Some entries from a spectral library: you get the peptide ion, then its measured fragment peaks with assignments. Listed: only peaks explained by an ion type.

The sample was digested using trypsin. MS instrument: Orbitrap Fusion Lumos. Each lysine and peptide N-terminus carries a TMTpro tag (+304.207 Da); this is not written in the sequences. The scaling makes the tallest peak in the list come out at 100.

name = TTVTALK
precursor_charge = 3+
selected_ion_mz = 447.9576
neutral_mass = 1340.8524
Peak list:
#1 mz[305.215]=8 [whole tag]
#2 mz[406.262]=12 [b1]
#3 mz[451.320]=100 [y1]
#4 mz[489.297]=17 [b2-H2O]
#5 mz[507.309]=62 [b2]
#6 mz[564.403]=34 [y2]
#7 mz[578.383]=8 [a3]
#8 mz[588.367]=5 [b3-H2O]
#9 mz[606.377]=30 [b3]
#10 mz[635.438]=14 [y3]
#11 mz[689.414]=29 [b4-H2O]
#12 mz[707.425]=18 [b4]
#13 mz[736.489]=4 [y4]
#14 mz[760.451]=5 [b5-H2O]
#15 mz[778.458]=13 [b5]
How sure: near certain, 99%

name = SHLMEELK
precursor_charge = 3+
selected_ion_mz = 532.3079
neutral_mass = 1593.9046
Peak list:
#1 mz[265.156]=44 [b2^2+]
#2 mz[305.213]=13 [whole tag]
#3 mz[321.697]=32 [b3^2+]
#4 mz[392.244]=27 [b1]
#5 mz[451.319]=70 [y1]
#6 mz[451.738]=10 [b5^2+]
#7 mz[452.241]=10 [b5^2+ M+1]
#8 mz[501.310]=15 [a2]
#9 mz[511.294]=11 [b2-H2O]
#10 mz[529.304]=100 [b2]
#11 mz[564.404]=30 [y2]
#12 mz[642.388]=12 [b3]
#13 mz[675.433]=9 [y3-H2O]
#14 mz[693.445]=15 [y3]
#15 mz[822.487]=19 [y4]
#16 mz[953.531]=7 [y5]
How sure: near certain, 99%